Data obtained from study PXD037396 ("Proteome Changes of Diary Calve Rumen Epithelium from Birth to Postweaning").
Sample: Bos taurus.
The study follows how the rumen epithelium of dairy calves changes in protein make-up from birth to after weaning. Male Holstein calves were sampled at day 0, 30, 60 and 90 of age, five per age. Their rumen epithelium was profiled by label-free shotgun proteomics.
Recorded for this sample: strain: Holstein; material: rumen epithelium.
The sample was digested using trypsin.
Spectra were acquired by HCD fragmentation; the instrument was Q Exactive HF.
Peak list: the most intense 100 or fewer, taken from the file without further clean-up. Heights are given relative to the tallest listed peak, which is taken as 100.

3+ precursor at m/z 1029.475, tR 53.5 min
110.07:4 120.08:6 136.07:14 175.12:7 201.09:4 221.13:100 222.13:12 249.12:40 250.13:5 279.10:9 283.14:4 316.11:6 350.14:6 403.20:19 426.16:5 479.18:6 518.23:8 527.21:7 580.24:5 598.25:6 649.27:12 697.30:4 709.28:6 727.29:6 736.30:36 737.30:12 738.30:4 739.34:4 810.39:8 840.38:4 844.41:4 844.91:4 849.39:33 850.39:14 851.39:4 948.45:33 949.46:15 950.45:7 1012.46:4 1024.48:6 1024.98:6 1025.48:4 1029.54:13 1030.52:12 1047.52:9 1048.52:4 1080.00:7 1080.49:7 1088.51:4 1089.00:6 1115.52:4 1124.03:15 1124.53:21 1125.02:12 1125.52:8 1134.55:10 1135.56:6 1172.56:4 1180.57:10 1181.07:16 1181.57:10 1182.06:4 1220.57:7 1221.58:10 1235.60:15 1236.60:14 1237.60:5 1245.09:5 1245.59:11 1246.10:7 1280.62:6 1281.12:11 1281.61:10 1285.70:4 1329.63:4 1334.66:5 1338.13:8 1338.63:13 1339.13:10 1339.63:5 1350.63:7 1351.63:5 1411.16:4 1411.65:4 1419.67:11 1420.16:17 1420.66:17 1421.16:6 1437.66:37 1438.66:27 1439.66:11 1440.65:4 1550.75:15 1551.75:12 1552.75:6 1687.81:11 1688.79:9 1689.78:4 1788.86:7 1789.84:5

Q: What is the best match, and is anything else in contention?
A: TFYDAELAQMQTHISDTSVVLSMDNNR
P(correct): 0.99

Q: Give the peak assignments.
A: {"175.12": "y1 +R", "403.20": "y3 +NN", "518.23": "y4 +D", "649.27": "y5 +M", "736.30": "y6 +S", "849.39": "y7 +L", "948.45": "y8 +V", "1047.52": "y9 +V", "1134.55": "y10 +S", "1235.60": "y11 +T", "1350.63": "y12 +D", "1437.66": "y13 +S", "1550.75": "y14 +I", "1687.81": "y15 +H", "844.41": "y15^2+", "1788.86": "y16 +T", "1024.48": "y18^2+ +MQ", "1088.51": "y19^2+ +Q", "1124.03": "y20^2+ +A", "1180.57": "y21^2+ +L", "1245.09": "y22^2+ +E", "1280.62": "y23^2+ +A", "1338.13": "y24^2+ +D", "1419.67": "y25^2+ +Y", "249.12": "b2 +TF", "527.21": "b4 +YD", "598.25": "b5 +A", "727.29": "b6 +E", "840.38": "b7 +L", "1080.00": "y19-17^2+", "1115.52": "y20-17^2+", "1411.16": "y25-17^2+", "580.24": "b5-18", "709.28": "b6-18", "221.13": "a2", "201.09": "int(AE)", "279.10": "int(YD)", "316.11": "int(DAE)", "350.14": "int(YDA)", "426.16": "int(FYD)", "479.18": "int(YDAE)", "110.07": "imm(H)", "120.08": "imm(F)", "136.07": "imm(Y)", "222.13": "a2 M+1", "250.13": "b2 M+1", "737.30": "y6 M+1", "738.30": "y6 M+2", "844.91": "y15^2+ M+1", "850.39": "y7 M+1", "851.39": "y7 M+2", "949.46": "y8 M+1", "950.45": "y8 M+2", "1024.98": "y18^2+ M+1", "1025.48": "y18^2+ M+2", "1048.52": "y9 M+1", "1089.00": "y19^2+ M+1", "1124.53": "y20^2+ M+1", "1125.02": "y20^2+ M+2", "1125.52": "y20^2+ M+3", "1135.56": "y10 M+1", "1181.07": "y21^2+ M+1", "1181.57": "y21^2+ M+2", "1182.06": "y21^2+ M+3", "1236.60": "y11 M+1", "1237.60": "y11 M+2", "1245.59": "y22^2+ M+1", "1246.10": "y22^2+ M+2", "1281.12": "y23^2+ M+1", "1281.61": "y23^2+ M+2", "1338.63": "y24^2+ M+1", "1339.13": "y24^2+ M+2", "1339.63": "y24^2+ M+3", "1351.63": "y12 M+1", "1411.65": "y25-17^2+ M+1", "1420.16": "y25^2+ M+1", "1420.66": "y25^2+ M+2", "1421.16": "y25^2+ M+3", "1438.66": "y13 M+1", "1439.66": "y13 M+2", "1440.65": "y13 M+3", "1551.75": "y14 M+1", "1552.75": "y14 M+2", "1789.84": "y16 M+1"}

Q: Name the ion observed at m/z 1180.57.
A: m/z 1180.57 = y21^2+; the last 21 residues (LAQMQTHISDTSVVLSMDNNR), charge 2+.

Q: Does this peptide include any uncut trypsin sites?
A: Count: 0.